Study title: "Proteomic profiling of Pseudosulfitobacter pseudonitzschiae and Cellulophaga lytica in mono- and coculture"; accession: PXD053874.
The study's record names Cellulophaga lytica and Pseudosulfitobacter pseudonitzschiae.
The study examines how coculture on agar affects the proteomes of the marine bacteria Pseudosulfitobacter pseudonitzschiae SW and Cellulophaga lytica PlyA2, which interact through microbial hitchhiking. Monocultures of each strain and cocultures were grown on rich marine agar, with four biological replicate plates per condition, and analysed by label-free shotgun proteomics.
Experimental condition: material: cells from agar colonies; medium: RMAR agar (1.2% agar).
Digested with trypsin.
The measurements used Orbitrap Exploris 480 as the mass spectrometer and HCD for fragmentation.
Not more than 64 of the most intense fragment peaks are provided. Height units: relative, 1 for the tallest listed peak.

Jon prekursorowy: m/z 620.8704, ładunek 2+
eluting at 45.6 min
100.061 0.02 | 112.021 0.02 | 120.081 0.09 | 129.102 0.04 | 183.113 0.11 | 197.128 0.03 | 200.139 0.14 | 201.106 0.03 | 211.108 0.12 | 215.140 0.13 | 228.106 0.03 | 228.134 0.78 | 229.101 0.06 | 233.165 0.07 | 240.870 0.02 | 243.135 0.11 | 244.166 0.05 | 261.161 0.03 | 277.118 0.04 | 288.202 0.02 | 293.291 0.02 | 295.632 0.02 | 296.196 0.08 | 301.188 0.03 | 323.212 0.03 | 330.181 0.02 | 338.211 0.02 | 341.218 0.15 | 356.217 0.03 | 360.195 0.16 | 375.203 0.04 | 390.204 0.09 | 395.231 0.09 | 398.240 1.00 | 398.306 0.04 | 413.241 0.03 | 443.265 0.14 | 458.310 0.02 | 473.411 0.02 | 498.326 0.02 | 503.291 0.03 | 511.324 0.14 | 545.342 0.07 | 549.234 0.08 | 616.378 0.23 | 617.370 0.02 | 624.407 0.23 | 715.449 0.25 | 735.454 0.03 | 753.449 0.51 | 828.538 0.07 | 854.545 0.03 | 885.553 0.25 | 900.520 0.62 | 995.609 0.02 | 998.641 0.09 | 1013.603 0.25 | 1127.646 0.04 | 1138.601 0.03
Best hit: LNLFEIIPGPK
Match probability: 0.99
Not ruled out: none
Modified residues: none; Calculated monoisotopic mass: 1239.7227 Da; Precursor mass error: +2.8 ppm; Matched intensity: 68%; Bonds covered: 9 of 10; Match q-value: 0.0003; Protein: 3-hydroxyacyl-CoA dehydrogenase NAD-binding protein (Celly_2545, F0RIL8); Protein's organism: Cellulophaga lytica; Observed mass: 1239.726 Da; Termini: one end was not made by the enzyme; Stretches of unproven order: P10-K11
Fragment assignments: immonium F = 120.081 | y1-H2O = 129.102 | a2 = 200.139 | b2-NH3 = 211.108 | internal EI-CO = 215.140 | b2 = 228.134 | internal LF-CO = 233.165 | internal EI = 243.135 | y2 = 244.166 | internal LF = 261.161 | internal FE = 277.118 | y3 = 301.188 | b3-H2O = 323.212 | b3 = 341.218 | internal EII = 356.217 | internal NLF = 375.203 | internal LFE = 390.204 | y4 = 398.240 | y5 = 511.324 | y6 = 624.407 | y7 = 753.449 | y8 = 900.520 | y9 = 1013.603 | y10 = 1127.646